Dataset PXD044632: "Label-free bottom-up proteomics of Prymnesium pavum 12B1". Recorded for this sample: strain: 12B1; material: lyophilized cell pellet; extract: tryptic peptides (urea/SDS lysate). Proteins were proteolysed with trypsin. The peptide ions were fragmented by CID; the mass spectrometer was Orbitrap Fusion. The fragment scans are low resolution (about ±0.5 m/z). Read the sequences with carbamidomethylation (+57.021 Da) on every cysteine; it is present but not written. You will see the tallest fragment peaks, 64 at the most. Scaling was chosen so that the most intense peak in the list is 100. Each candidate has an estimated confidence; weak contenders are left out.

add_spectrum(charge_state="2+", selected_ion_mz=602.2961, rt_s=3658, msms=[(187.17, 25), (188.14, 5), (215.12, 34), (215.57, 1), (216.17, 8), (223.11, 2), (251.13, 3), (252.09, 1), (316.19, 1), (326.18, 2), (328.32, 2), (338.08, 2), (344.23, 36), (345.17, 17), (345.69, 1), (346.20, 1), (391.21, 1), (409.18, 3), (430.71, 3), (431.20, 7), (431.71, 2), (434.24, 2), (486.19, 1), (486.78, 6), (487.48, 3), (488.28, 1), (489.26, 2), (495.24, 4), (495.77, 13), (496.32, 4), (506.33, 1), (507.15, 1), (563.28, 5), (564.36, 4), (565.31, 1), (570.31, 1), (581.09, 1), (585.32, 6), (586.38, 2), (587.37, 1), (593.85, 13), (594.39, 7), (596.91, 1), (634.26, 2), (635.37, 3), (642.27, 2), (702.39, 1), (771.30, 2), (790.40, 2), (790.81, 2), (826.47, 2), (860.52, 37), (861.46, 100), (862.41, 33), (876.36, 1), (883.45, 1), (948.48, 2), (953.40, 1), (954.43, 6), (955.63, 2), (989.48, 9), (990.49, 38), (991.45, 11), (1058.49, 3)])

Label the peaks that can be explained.
y3 +MIK = 391.21, y4 +D = 506.33, y5 +G = 563.28, y8 +PEA = 860.52, y8²⁺ = 430.71, y9 +E = 989.48, y9²⁺ = 495.24, b2 +TL = 215.12, b3 +E = 344.23, b5 +PE = 570.31, y4-NH3 = 489.26, a2 = 187.17

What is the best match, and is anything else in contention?
TLEPEAGDMIK
P(correct): 99%

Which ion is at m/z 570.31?
m/z 570.31 is due to b5, that is, the first 5 residues (TLEPE), charge 1+.

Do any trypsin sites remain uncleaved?
No, none.

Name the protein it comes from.
S1 motif domain-containing protein (AB1Y20_011574, A0AB34IJT1), residues 338 to 348.